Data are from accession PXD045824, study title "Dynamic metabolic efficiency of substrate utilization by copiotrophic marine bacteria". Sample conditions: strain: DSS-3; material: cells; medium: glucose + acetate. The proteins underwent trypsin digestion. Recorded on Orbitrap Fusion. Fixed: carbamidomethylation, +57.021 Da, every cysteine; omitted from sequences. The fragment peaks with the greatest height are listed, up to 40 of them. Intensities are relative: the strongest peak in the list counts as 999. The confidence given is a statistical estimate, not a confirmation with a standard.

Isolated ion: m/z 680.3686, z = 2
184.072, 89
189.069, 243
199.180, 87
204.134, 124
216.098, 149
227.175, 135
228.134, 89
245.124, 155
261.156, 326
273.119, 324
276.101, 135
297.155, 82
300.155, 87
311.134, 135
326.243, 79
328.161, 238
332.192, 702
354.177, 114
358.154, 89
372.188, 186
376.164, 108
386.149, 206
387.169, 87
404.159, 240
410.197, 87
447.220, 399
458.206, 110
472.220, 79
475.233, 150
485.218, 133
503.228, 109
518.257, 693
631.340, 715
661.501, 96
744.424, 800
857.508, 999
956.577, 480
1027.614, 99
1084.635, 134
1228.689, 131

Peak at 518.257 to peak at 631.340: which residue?
The spacing comes out at 113.083. That corresponds to leucine or isoleucine (L/I), residue mass 113.084.

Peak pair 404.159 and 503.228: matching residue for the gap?
The difference is 99.069, which corresponds to valine (V), residue mass 99.068.

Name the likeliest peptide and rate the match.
{"MGSGAVLLIADAGGK": "confident, 99%"}

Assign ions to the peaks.
y(2) 204.134
y(3) 261.156
y(4) 332.192
y(5) 447.220
y(6) 518.257
y(7) 631.340
y(8) 744.424
y(9) 857.508
y(10) 956.577
y(11) 1027.614
y(12) 1084.635
y(14) 1228.689
b(2) 189.069
b(3) 276.101
b(5) 404.159
b(6) 503.228
b(5)-H2O 386.149
b(6)-H2O 485.218
a(5) 376.164
a(6) 475.233
internal LL-CO 199.180
internal SGA 216.098
internal LL 227.175
internal GAV 228.134
internal GSGA 273.119
internal IAD 300.155
internal VLL 326.243

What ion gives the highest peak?
mz=857.508; ion=y(9); description=the last 9 residues (LLIADAGGK), charge 1+